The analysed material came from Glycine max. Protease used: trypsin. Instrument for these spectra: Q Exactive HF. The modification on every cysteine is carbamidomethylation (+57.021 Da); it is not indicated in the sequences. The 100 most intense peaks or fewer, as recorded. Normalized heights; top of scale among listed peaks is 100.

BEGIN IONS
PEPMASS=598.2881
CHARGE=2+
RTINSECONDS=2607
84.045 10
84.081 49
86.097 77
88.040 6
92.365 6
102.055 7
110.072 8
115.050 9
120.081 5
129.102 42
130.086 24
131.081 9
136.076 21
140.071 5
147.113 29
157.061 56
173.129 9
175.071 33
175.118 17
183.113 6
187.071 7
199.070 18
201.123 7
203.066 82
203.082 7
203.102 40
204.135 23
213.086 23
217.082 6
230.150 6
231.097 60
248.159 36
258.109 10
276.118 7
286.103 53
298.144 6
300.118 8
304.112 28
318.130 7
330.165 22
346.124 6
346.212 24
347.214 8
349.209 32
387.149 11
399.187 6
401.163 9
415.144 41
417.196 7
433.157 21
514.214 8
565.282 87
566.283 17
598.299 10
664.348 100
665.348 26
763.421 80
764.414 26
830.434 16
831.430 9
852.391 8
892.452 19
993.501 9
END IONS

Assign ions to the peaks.
ion	m/z
y1	147.11
y2	248.16
y3	349.21
y5	565.28
y6	664.35
y7	763.42
y8	892.45
y9	993.50
b2	203.07
b3	304.11
b4	433.16
y1-H2O	129.10
y1-NH3	130.09
y2-H2O	230.15
b3-H2O	286.10
b4-H2O	415.14
b5-H2O	514.21
a2	175.07
a3	276.12
internal DT-H2O	199.07
internal TT	203.10
internal TE-H2O	213.09
internal DT	217.08
internal TE	231.10
internal SET-H2O	300.12
internal SET	318.13
internal TEV	330.17
internal DTE	346.12
internal VSET	417.20
imm. E-H2O	84.05
imm. K-NH3	84.08
imm. D	88.04
imm. E	102.06
y5 isotope	566.28
y6 isotope	665.35

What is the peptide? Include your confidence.
SDTEVVSETTK (very strong, 99%)